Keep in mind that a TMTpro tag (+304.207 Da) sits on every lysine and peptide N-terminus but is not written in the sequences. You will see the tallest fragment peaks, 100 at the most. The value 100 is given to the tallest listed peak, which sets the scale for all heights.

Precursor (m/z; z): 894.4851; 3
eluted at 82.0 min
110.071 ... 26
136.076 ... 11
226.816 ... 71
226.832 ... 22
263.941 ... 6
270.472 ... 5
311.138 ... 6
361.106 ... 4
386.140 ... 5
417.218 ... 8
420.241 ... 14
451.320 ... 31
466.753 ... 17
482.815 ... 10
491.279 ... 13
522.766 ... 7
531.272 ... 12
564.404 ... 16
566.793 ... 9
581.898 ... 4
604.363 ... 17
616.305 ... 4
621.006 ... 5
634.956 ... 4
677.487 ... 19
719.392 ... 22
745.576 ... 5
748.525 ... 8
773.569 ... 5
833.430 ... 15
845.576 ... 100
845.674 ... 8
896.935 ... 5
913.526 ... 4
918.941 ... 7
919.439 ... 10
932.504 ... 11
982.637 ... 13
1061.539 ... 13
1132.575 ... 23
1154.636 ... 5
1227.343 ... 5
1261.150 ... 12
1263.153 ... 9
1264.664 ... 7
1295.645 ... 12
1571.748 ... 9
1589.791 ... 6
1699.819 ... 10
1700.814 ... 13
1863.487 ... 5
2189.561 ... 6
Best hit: DAIN(deam)NVEAYFEQHPALLK
Estimated probability: 0.98
Lower-ranked matches: none close
Mods: deamidation on N4 | Formula: C110[13C]14H191N25[15N]4O36 | Share of listed intensity explained: 60% | Observed mass: 2680.433 Da | Order taken from the database: F10-E11
Fragment ions: {"H immonium": 110.07, "Y immonium": 136.08, "internal YF": 311.14, "b1+": 420.24, "y1+": 451.32, "b2+": 491.28, "y2+": 564.40, "b3+": 604.36, "y3+": 677.49, "b4+": 719.39, "y4+": 748.53, "b5+": 833.43, "y5+": 845.58, "b13++": 918.94, "b13++ isotope": 919.44, "b6+": 932.50, "y6+": 982.64, "b7+": 1061.54, "b8+": 1132.58, "b9+": 1295.65, "b11+": 1571.75, "b12+": 1699.82, "b12+ isotope": 1700.81}

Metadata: Digested with trypsin. The mass spectrometer was Orbitrap Fusion Lumos.